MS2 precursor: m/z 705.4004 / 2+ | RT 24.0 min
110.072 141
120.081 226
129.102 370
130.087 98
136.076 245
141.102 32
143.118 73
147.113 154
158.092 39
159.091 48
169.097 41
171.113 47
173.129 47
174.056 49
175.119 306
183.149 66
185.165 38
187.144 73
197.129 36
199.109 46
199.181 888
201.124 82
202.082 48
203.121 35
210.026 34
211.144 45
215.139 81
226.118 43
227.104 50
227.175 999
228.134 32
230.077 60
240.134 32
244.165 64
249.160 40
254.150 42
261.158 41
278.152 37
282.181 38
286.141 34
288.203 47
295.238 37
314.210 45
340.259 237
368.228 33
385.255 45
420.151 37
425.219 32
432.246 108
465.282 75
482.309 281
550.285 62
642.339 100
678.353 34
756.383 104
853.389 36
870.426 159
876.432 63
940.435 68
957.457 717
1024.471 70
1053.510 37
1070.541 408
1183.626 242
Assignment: LIIISNNC(cam)PPLR (prob. 99%)
PTMs: carbamidomethylation on C8
Calculated mass: 1408.7861 Da
Precursor mass error: +0.1 ppm
Explained intensity: 64%
Cleavages seen: 10 of 11
Interpreted peaks: 158.092 (y1-NH3); 173.129 (int IS-CO); 175.119 (y1); 183.149 (int PL-CO); 199.181 (a2); 201.124 (int IS); 202.082 (int SN); 211.144 (int PL); 227.175 (b2); 288.203 (y2); 314.210 (int IIS); 340.259 (b3); 368.228 (y3-NH3); 385.255 (y3); 465.282 (y4-NH3); 482.309 (y4); 642.339 (y5); 756.383 (y6); 870.426 (y7); 940.435 (y8-NH3); 957.457 (y8); 1053.510 (y9-NH3); 1070.541 (y9); 1183.626 (y10)

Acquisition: Enzyme: trypsin. Acquisition was done on Q Exactive.